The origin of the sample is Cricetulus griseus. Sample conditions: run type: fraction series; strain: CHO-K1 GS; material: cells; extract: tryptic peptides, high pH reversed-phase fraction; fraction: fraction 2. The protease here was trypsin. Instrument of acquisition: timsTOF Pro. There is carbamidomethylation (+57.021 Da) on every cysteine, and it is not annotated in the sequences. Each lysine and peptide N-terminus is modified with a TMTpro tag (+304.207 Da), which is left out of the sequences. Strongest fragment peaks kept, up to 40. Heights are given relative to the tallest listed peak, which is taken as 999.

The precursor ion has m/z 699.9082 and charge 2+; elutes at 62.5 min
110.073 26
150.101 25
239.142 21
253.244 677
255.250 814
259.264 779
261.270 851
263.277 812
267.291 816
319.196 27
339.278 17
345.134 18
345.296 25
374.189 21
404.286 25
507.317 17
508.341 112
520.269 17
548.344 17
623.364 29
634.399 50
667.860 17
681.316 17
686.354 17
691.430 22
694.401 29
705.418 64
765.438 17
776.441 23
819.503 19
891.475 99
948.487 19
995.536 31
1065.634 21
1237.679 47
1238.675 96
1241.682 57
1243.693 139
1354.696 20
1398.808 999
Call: VETAADGK (probable, 90%)
PTMs: only the fixed ones; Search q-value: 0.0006; Precursor neutral mass: 1397.802 Da; Order not fixed by the main ion series: E2-T3
Assignments:
m/z 404.286: b1
m/z 508.341: y2
m/z 623.364: y3
m/z 694.401: y4
m/z 705.418: b4
m/z 765.438: y5
m/z 776.441: b5
m/z 891.475: b6
m/z 948.487: b7
m/z 995.536: y7
m/z 1398.808: parent